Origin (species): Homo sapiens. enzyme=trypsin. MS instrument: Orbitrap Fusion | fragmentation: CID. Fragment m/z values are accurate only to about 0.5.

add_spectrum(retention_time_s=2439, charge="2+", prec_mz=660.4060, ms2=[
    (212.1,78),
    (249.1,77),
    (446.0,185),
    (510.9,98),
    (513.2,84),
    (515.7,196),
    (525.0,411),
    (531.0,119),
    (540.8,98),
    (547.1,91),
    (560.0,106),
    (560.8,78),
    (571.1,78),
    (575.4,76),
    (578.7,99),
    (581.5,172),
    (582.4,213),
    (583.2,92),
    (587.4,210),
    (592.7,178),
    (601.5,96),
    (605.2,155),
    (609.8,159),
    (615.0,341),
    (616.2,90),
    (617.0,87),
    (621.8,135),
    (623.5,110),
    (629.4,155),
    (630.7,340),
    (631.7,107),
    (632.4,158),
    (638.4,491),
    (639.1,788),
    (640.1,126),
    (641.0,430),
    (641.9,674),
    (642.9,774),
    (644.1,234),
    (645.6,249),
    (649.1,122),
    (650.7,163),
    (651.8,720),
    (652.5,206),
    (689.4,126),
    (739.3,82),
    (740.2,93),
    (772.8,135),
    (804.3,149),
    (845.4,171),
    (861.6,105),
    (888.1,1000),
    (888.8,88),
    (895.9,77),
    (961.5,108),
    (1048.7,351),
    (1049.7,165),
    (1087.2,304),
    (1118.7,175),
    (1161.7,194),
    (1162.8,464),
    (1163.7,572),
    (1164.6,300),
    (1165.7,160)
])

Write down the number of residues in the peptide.
Peptide length = 8 residues.

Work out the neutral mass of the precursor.
Multiplying (m/z − 1.00728) by 2 gives a neutral mass of 1318.797 Da.

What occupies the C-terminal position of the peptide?
That is arginine (R).

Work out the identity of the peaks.
632.4: y6
587.4: b1 +(tmt)-K(tmt)
961.5: b5
1048.7: b6 +S
525.0: b6 2+
513.2: y5-H2O
651.8: p-H2O 2+
1049.7: b6 13C

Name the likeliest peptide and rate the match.
(tmt)-K(tmt)TTTASPR
Certainty: near certain, 98%
Lower-ranked matches: none

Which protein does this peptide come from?
Microtubule-actin cross-linking factor 1, isoforms 6/7 (MACF1, O94854), residues 3502 to 3509.

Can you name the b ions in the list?
b1, b5 and b6.